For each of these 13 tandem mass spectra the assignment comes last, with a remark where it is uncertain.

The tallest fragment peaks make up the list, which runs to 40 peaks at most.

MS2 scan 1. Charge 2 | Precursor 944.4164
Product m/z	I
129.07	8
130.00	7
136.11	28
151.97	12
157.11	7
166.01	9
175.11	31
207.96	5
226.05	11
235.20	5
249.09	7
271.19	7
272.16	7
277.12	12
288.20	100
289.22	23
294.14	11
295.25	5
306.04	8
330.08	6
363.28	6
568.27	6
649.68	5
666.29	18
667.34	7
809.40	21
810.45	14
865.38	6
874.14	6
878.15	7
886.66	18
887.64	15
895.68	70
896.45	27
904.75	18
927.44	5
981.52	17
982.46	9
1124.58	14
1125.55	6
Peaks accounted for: no assignments
Peptide call: unidentified

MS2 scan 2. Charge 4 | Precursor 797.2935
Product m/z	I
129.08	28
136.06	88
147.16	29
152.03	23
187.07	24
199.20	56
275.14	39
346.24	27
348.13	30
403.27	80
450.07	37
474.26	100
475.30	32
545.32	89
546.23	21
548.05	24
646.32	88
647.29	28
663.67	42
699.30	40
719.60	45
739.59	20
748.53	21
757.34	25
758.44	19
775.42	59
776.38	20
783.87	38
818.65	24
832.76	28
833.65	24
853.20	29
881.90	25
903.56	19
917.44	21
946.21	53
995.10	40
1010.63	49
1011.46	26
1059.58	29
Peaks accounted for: no assignments
Peptide call: unidentified

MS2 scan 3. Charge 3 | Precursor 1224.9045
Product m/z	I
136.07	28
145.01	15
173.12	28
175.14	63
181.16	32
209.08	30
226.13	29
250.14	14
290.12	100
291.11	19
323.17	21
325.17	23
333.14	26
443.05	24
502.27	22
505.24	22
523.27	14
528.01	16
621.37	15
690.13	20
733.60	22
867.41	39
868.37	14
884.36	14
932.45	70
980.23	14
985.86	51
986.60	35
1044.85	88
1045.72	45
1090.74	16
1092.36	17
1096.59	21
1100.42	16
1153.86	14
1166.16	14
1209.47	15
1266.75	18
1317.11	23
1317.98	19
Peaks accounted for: no assignments
Peptide call: none found

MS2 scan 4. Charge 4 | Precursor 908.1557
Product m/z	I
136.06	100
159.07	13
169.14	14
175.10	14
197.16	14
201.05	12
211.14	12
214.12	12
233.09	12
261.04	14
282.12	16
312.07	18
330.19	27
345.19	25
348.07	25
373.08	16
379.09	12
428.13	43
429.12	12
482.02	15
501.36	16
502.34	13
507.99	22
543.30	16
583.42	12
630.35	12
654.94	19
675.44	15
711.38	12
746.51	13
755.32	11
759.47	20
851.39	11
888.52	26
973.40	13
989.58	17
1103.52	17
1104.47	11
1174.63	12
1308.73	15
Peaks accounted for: no assignments
Peptide call: none found

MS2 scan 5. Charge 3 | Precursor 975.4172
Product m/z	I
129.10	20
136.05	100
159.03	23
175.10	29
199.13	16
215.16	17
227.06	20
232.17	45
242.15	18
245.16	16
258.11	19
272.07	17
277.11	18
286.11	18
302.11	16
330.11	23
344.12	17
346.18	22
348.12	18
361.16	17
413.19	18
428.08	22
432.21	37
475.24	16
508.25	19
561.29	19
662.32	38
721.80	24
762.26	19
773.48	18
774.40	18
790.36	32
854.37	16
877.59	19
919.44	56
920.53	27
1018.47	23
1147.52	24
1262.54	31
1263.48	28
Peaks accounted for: y1+ (175.10); y2-NH3+ (215.16); y2+ (232.17); b2+ (242.15); y3-NH3+ or b7-H3PO4++ (344.12); y3+ (361.16); y4+ (432.21); y5+ (561.29); y6+ (662.32); b14-H2O++ (773.48); y7+ (790.36); y8+ (919.44); y8+ 13C (920.53); y9+ (1018.47); y10+ (1147.52); y11+ (1262.54); y11+ 13C (1263.48)
Peptide call: LQS(ph)DSSSSTQVFESVDEVEQTEAEGR [20%] / LQSDSS(ph)SSTQVFESVDEVEQTEAEGR [15%] / LQSDS(ph)SSSTQVFESVDEVEQTEAEGR [15%] / LQSDSSS(ph)STQVFESVDEVEQTEAEGR [15%]
Same sequence; the site is what is uncertain.

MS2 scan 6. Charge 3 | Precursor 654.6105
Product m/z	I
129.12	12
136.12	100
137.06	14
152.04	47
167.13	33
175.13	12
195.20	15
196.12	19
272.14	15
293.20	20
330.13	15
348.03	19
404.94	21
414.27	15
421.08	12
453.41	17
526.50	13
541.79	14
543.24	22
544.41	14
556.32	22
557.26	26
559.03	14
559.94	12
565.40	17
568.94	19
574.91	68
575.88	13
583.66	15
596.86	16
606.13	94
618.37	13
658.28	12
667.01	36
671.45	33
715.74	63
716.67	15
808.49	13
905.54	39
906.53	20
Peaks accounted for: y1+ (175.13); y2+ (272.14); b3-H2O+ (348.03); y7++ (404.94); y4+ (414.27); y8++ (453.41); y5+ (543.24); y15+++ (565.40); b10-H2O++ (568.94); y11++ (618.37); y12++ (667.01); y6+ (671.45); y13++ (715.74); y7+ (808.49); y8+ (905.54); y8+ 13C (906.53)
Peptide call: TS(ph)PS(ph)PPTQTPHQEAAPR [65%] / T(ph)S(ph)PSPPTQTPHQEAAPR [25%] / T(ph)SPS(ph)PPTQTPHQEAAPR [10%]
Same sequence; the site is what is uncertain.

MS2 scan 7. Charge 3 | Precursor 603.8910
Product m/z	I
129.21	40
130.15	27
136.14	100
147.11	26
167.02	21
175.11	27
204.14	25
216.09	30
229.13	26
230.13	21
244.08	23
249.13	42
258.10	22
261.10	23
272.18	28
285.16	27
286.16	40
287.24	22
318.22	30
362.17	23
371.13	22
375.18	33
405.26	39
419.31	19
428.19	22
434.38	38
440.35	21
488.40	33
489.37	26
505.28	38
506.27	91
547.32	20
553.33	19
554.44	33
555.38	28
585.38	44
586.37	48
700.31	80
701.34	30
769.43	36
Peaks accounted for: y1-H2O+ (129.21); y1+ (147.11); y2+ (204.14); b2+ (216.09); y3+ (261.10); b3-H2O+ (285.16); b3-NH3+ (286.16); y4+ (318.22); a4+ (362.17); y5+ (405.26); y9++ (434.38); b5+ (505.28); y6+ (506.27)
Peptide call: SQSSDT(ph)EQPS(ph)PTSGGGK [50%] / SQS(ph)SDTEQPS(ph)PTSGGGK [15%] / SQSS(ph)DTEQPS(ph)PTSGGGK [10%] / SQSSDT(ph)EQPSPT(ph)SGGGK [5%]
Same sequence; the site is what is uncertain.

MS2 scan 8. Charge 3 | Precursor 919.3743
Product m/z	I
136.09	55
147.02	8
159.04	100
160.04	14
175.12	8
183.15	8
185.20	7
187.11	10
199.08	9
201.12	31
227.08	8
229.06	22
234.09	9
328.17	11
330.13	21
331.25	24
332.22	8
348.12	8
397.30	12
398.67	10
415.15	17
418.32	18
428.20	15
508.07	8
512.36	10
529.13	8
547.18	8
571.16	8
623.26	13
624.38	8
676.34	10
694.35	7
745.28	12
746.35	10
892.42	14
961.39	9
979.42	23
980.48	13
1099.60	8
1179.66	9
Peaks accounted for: y1+ (147.02); W immonium (159.04); a2+ (201.12); b2+ (229.06); y2+ (234.09); y3+ (331.25); b3-H2O+ (397.30); b3+ (415.15); y4+ (418.32); b4+ (512.36); y5+ (547.18); y6+ (676.34); y12-H2O++ (694.35); y8-H3PO4+ (892.42); y9-H3PO4+ (979.42); y9-H3PO4+ 13C (980.48); y11-H3PO4+ (1179.66)
Peptide call: DLWPMVS(ph)PEDTQSLSFS(ph)EESPSK [70%] / DLWPMVSPEDTQS(ph)LSFS(ph)EESPSK [10%] / DLWPMVS(ph)PEDTQSLS(ph)FSEESPSK [5%] / DLWPMVSPEDT(ph)QSLSFS(ph)EESPSK [5%]
Same sequence; the site is what is uncertain.

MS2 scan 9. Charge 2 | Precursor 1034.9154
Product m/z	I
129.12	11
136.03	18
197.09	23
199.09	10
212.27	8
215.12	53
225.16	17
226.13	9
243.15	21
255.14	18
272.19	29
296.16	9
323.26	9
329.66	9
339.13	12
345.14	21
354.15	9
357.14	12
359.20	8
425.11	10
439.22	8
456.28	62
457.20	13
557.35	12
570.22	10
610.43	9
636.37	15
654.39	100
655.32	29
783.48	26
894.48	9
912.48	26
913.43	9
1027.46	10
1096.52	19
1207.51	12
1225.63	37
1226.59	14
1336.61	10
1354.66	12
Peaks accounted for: no assignments
Peptide call: unidentified

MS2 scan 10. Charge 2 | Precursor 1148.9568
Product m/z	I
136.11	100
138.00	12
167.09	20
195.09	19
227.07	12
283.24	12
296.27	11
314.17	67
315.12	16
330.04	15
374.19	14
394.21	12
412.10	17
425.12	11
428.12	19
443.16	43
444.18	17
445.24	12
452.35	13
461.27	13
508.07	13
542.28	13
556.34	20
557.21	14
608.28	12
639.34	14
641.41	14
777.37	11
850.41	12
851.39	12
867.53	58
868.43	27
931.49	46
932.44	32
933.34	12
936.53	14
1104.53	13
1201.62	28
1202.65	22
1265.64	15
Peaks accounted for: b2-H3PO4+ (167.09); b3-H3PO4+ (314.17); b3-H2O+ (394.21); b3+ (412.10); b4-H3PO4+ (443.16); b4-H3PO4+ 13C (444.18); y4+ (461.27); b5-H3PO4+ (556.34); y5+ (608.28); y8+ (931.49); y8+ 13C (932.44); y12-H3PO4+ (1265.64)
Peptide call: S(ph)PFEIIS(ph)PPAS(ph)PPEM(ox)TGQR [99%]

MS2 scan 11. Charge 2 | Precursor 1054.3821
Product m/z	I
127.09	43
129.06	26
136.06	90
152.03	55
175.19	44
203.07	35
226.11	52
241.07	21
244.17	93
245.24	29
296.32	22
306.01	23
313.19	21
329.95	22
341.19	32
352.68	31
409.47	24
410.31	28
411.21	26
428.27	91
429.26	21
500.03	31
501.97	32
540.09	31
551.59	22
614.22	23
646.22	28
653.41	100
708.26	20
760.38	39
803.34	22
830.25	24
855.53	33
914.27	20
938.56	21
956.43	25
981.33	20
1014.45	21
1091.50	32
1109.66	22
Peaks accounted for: no assignments
Peptide call: unassigned

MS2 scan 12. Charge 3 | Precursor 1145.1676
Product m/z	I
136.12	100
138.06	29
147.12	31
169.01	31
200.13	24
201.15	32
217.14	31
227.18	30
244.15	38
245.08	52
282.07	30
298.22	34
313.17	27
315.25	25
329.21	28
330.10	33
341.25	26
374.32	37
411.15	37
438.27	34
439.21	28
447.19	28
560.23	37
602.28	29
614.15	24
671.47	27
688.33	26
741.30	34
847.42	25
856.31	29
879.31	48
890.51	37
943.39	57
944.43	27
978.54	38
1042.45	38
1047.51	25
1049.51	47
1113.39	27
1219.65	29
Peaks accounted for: no assignments
Peptide call: unknown

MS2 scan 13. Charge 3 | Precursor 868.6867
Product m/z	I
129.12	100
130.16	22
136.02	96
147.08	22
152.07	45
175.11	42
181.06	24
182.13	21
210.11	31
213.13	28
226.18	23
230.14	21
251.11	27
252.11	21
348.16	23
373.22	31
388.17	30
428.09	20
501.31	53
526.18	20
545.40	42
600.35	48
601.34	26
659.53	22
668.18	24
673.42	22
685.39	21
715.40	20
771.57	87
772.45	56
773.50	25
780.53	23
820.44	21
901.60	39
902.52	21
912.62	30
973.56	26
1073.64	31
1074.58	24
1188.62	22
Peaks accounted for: no assignments
Peptide call: unidentified

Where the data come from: In terms of species, the sample is from Mus musculus. MS used: Orbitrap Fusion Lumos. Fragment m/z values are accurate only to about 0.5.